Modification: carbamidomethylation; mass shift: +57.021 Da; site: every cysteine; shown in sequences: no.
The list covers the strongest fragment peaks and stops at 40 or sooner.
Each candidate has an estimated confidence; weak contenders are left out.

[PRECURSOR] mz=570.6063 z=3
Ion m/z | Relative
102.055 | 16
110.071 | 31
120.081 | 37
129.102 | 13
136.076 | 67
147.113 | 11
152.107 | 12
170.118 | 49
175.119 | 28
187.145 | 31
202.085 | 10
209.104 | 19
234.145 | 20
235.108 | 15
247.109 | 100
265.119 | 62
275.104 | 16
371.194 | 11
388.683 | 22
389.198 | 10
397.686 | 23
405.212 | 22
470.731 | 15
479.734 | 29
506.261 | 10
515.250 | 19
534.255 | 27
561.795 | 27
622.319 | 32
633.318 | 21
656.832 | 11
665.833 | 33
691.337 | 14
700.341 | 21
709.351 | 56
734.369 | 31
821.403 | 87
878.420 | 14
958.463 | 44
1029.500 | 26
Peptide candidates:
* EYSSK[hydroxyisobutyryl]AHSTVETER [0.90]
PTMs: hydroxyisobutyrylation on K5
Elemental formula: C71H112N20O29
Monoisotopic mass: 1708.7904 Da
Neutral mass: 1708.797 Da
Peak annotations:
- y7, 821.40
- Y immonium, 136.08
- a2, 265.12
- y12 2+, 709.35
- y8, 958.46
- y11 2+, 665.83
- y10 2+, 622.32
- H immonium, 110.07
- y6, 734.37
- y8 2+, 479.73
- y1, 175.12
- y4, 534.26
- y9, 1029.50
- y3, 405.21
- y5, 633.32
- y12-H2O 2+, 700.34
- internal AH, 209.10
- y9 2+, 515.25
- b2-H2O, 275.10
- a1, 102.06
- y8-H2O 2+, 470.73
- y11-H2O 2+, 656.83

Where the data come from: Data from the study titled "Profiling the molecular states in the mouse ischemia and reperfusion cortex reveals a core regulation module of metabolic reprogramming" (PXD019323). Sample species: Mus musculus. Brain tissue lysed in 8 M urea, reduced, alkylated, trypsin digested; lactylpeptides enriched with pan anti-lactyllysine antibody beads; nanoLC (EASY-nLC 1000, 15 cm C18) on Q Exactive Plus, DDA top 12. enzyme=trypsin. These are HCD spectra acquired on Q Exactive Plus.